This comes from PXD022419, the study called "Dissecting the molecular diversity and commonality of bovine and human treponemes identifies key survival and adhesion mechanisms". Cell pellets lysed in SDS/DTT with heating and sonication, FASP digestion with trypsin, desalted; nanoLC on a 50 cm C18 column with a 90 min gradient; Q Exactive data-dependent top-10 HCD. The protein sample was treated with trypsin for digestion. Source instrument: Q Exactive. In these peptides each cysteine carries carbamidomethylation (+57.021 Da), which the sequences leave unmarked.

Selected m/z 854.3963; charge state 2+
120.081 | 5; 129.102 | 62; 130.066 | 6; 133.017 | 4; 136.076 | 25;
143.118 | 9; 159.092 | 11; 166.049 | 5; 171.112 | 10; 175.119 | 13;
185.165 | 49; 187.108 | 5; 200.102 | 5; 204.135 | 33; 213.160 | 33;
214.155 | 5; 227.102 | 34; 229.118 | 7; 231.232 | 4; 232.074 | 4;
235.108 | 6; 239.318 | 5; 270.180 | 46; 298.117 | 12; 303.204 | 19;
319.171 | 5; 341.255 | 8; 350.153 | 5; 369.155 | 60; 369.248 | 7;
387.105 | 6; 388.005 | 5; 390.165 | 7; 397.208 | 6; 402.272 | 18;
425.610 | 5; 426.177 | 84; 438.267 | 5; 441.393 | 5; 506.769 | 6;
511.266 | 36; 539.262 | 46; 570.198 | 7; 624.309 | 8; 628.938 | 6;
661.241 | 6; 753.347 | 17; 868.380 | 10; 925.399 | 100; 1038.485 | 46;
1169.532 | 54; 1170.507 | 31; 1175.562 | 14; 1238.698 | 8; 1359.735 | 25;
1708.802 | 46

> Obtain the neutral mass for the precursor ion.
1706.778 Da, calculated as (m/z − 1.00728) × 2.

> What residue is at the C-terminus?
Arginine (R).

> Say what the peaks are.
136.076 [Y immonium] | 143.118 [internal GI-CO] | 159.092 [W immonium] | 171.112 [internal GI] | 175.119 [y_1] | 235.108 [internal AY] | 298.117 [b_2] | 319.171 [y_3] | 369.155 [b_3] | 426.177 [b_4] | 511.266 [a_5] | 539.262 [b_5] | 624.309 [y_6] | 753.347 [y_7] | 868.380 [y_8] | 925.399 [y_9] | 1038.485 [y_10] | 1169.532 [y_11]

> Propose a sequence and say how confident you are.
[-17.0265]-QWAGIMIGDEAYAGSR
Confidence: near certain

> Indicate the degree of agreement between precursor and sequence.
With a calculated m/z of 854.3934, the error comes to +3.4 ppm.

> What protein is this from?
Tyrosine phenol-lyase (tpl, A0A0B7GY79, Treponema phagedenis), residues 66 to 81 (other genes whose proteins hold it: 1).

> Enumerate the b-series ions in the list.
b2, b3, b4 and b5.

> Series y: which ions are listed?
y1, y3, y6, y7, y8, y9, y10 and y11.